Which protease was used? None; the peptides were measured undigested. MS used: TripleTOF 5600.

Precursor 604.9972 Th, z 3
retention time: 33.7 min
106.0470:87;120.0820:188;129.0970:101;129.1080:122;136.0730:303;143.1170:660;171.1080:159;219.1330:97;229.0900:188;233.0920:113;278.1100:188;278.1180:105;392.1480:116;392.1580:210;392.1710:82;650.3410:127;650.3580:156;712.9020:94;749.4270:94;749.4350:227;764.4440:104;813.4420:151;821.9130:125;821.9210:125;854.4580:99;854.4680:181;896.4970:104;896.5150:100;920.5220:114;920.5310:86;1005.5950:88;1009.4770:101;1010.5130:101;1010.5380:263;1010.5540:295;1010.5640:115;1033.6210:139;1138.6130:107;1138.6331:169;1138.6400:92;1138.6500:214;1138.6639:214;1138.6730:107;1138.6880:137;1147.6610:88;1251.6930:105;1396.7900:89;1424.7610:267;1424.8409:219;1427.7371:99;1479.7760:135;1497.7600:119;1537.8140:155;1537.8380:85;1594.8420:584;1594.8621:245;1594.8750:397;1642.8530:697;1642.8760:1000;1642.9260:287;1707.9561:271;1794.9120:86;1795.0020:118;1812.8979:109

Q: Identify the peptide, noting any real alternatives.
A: GIYNNIKNFVRFQLS
Conf.: high

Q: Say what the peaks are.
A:
  1642.8760 y13
  143.1170 a2
  1594.8420 b13
  136.0730 imm. Y
  1707.9561 b14
  1010.5380 y8
  392.1580 internal-YNN
  120.0820 imm. F
  854.4680 b14^2
  171.1080 b2
  650.3580 y5
  813.4420 y13-NH3^2
  1479.7760 y12
  821.9210 y13^2
  1251.6930 y10
  896.4970 y7
  219.1330 y2
  749.4270 y6
  1138.6400 y9
  106.0470 y1

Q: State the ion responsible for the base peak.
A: Ion y13 is the peak at m/z 1642.8760: the last 13 residues (YNNIKNFVRFQLS), charge 1+.

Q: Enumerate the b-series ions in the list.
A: b2, b13 and b14.

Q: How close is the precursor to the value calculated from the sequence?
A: The deviation from the calculated m/z of 604.9967 is +0.8 ppm.